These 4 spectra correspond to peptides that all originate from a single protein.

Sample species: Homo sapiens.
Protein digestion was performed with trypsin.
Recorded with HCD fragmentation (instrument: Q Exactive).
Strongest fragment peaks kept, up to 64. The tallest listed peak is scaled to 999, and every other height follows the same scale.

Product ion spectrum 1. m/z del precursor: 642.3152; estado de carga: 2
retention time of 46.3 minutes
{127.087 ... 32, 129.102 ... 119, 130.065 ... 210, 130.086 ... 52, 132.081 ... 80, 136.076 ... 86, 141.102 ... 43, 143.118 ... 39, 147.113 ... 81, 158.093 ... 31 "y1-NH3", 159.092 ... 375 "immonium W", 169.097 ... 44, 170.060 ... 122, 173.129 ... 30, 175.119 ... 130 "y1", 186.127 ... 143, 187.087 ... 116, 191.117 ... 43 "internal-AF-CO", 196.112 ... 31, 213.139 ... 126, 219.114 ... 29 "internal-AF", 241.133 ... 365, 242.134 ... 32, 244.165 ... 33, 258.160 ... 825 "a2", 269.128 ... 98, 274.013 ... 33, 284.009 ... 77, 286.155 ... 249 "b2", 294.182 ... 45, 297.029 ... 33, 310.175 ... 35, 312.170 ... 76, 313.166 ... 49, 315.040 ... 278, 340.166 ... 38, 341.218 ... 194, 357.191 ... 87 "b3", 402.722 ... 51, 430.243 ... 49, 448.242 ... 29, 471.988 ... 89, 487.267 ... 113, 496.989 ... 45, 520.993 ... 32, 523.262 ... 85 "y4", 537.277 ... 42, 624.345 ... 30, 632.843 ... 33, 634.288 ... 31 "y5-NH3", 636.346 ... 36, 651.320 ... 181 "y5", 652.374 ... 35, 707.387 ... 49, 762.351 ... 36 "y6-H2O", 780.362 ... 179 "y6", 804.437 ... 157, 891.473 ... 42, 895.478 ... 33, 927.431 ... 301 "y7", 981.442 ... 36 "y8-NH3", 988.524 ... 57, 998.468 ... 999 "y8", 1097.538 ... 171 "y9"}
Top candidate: WVAFEQSNFR
Reliability: 99%

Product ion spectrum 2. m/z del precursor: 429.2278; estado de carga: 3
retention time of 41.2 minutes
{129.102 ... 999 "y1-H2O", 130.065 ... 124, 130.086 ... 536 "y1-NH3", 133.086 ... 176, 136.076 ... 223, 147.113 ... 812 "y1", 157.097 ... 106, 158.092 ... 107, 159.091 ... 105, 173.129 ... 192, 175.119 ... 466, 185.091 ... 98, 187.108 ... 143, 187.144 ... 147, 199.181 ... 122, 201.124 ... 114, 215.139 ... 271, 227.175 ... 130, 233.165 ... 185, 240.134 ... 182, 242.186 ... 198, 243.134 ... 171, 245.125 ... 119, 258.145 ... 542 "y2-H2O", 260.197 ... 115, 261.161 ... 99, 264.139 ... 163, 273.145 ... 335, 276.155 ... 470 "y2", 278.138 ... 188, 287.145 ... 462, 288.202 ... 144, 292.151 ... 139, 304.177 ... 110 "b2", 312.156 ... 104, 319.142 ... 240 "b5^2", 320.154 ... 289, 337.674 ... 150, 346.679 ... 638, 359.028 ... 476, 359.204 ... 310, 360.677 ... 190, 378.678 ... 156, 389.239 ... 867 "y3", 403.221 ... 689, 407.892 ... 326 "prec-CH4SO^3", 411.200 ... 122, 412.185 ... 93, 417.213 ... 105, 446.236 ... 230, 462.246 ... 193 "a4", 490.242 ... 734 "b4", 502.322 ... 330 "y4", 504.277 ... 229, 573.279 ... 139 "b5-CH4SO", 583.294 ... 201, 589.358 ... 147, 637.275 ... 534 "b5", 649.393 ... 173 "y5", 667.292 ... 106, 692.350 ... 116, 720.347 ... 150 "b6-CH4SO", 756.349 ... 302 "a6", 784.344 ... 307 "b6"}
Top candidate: FRGEM[+15.9949]FILEK
Reliability: 99%

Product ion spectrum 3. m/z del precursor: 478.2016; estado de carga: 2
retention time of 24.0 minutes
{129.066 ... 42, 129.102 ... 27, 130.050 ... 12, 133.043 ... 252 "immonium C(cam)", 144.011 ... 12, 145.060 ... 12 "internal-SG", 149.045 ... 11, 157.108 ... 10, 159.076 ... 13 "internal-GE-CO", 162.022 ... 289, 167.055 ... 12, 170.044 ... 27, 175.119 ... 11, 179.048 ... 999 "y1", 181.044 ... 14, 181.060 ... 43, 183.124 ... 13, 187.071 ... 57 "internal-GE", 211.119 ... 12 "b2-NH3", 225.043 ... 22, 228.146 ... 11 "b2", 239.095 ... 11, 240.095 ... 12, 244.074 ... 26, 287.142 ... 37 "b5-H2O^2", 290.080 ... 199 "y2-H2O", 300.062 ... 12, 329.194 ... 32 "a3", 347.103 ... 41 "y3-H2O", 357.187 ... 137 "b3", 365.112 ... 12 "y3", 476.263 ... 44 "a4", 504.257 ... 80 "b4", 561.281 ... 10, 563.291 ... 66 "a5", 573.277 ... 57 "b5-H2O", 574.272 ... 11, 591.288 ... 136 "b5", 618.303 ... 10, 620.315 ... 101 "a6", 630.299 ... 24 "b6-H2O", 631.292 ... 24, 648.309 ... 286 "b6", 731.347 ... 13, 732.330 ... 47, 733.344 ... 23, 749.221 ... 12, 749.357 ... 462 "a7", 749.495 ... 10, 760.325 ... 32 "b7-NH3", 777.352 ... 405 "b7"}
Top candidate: RAEFSGEC[+57.0215]
Reliability: 99%

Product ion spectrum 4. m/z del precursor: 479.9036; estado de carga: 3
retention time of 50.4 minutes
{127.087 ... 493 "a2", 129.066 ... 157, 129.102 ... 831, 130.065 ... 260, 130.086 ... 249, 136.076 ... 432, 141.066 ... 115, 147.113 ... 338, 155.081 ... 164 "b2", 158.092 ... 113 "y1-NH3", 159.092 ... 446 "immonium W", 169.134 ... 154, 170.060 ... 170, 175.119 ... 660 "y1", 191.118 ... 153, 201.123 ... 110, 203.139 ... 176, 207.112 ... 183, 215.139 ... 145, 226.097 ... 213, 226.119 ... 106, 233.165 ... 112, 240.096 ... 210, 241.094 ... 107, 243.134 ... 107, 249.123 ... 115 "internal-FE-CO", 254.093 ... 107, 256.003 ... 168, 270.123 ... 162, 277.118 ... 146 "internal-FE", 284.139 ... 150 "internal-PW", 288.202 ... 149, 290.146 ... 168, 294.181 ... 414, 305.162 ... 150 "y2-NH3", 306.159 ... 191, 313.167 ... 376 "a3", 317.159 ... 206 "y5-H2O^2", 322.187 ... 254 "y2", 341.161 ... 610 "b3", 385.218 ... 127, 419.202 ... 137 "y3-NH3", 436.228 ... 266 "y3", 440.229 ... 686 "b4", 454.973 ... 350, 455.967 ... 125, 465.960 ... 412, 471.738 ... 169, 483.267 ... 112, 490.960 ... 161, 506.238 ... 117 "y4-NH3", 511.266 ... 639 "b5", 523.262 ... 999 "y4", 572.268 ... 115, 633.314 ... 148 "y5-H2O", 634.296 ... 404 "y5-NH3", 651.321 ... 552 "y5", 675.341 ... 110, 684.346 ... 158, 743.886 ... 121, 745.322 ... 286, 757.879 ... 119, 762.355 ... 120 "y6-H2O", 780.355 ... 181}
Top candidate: GPWVAFEQSNFR
Reliability: 99%

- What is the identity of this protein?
  Beta-crystallin B1 (CRYBB1, P53674).

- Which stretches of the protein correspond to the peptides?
  RAEFSGEC (73-80), GPWVAFEQSNFR (99-110), WVAFEQSNFR (101-110), FRGEMFILEK (109-118).

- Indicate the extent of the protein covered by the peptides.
  28 of 252 residues (11%).